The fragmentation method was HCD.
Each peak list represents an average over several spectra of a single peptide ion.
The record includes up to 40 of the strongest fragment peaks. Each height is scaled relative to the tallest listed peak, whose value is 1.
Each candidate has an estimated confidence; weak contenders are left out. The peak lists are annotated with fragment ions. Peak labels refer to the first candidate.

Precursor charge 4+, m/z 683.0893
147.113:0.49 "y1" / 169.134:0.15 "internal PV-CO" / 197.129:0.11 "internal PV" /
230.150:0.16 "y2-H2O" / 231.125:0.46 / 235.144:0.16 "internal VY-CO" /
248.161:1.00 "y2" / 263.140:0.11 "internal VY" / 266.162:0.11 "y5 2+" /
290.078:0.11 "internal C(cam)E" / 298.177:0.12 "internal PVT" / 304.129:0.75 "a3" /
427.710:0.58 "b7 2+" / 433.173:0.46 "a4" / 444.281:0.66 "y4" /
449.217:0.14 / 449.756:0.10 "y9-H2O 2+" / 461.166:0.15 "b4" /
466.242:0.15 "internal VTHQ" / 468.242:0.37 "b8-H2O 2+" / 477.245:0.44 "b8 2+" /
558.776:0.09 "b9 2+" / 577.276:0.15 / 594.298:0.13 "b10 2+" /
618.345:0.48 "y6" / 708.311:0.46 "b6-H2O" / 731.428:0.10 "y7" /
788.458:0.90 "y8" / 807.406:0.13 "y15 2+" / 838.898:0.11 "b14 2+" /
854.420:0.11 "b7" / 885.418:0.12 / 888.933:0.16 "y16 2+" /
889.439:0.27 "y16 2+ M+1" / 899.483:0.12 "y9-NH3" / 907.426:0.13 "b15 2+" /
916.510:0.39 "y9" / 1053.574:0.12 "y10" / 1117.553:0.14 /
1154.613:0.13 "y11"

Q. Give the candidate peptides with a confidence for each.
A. AD(-h2o)YEKHKVYAC(cam)EVTHQGLSSPVTK (confidence 95%); ADYE(-h2o)KHKVYAC(cam)EVTHQGLSSPVTK (confidence 5%)

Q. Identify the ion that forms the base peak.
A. That's y2 at m/z 248.161, in other words the last 2 residues (TK), charge 1+.